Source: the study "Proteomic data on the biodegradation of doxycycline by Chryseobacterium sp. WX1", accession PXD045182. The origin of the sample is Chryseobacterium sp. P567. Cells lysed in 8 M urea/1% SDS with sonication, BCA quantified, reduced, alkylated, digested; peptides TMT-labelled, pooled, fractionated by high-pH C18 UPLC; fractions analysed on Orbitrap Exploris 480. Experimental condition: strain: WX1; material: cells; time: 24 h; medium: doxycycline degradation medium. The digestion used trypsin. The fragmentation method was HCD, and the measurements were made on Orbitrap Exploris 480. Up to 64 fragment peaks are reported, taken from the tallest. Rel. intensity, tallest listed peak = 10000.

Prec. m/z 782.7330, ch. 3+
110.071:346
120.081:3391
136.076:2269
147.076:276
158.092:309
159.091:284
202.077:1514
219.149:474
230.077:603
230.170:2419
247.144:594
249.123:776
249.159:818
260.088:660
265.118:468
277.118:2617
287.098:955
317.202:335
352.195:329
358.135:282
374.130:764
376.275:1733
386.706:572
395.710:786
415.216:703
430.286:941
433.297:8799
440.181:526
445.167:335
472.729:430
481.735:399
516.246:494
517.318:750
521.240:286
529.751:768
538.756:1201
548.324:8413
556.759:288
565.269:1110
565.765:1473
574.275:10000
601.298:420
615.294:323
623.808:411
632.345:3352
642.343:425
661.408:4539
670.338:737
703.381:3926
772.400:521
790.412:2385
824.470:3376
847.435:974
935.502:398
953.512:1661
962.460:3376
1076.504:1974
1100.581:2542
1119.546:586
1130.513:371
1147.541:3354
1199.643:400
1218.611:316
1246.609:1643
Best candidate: [+229.1629]-SISDASGDNAVFEYIDGK[+229.1629]
Confidence: 0.99
Chemical formula: C97[13C]8H162N22[15N]2O36 | Error: -0.9 ppm | Matched intensity: 74% | Cleavages seen: 17 of 17 | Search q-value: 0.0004 | Precursor neutral mass: 2345.177 Da | Specificity: one end was not made by the enzyme | Order not fixed by the main ion series: none
Matched peaks: imm. F at 120.081 | imm. Y at 136.076 | int VF-CO at 219.149 | int DN at 230.077 | intact tag at 230.170 | int VF at 247.144 | int FE-CO at 249.123 | int SGD at 260.088 | int FE at 277.118 | int GDN at 287.098 | b1 at 317.202 | int GDNA at 358.135 | int SGDN at 374.130 | y1 at 376.275 | b2 at 430.286 | y2 at 433.297 | int FEY at 440.181 | b3 at 517.318 | y3 at 548.324 | b4 at 632.345 | y4 at 661.408 | b5 at 703.381 | b6-H2O at 772.400 | b6 at 790.412 | y5 at 824.470 | b7 at 847.435 | y6-H2O at 935.502 | y6 at 953.512 | b8 at 962.460 | b9 at 1076.504 | y7 at 1100.581 | a10 at 1119.546 | b10-NH3 at 1130.513 | b10 at 1147.541 | y8 at 1199.643 | a11 at 1218.611 | b11 at 1246.609